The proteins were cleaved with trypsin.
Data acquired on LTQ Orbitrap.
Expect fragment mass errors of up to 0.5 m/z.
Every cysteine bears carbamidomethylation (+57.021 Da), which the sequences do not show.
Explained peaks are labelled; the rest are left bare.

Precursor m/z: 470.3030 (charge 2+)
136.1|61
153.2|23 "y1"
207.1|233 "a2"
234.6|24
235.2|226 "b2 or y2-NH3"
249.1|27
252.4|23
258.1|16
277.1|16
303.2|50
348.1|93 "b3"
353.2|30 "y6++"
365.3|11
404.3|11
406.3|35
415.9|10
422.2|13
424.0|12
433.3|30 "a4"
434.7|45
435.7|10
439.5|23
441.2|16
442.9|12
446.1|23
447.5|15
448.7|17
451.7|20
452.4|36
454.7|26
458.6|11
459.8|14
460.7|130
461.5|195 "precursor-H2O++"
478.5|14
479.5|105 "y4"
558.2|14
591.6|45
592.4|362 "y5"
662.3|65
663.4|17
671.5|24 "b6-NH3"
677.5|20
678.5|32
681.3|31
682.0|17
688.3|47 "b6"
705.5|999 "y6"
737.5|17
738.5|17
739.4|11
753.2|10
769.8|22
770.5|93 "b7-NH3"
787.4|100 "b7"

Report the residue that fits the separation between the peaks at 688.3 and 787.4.
Taking the difference yields 99.1, in agreement with valine (V), residue mass 99.1.

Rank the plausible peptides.
AYILNLVK[Label:13C(6)] [secure, 99%]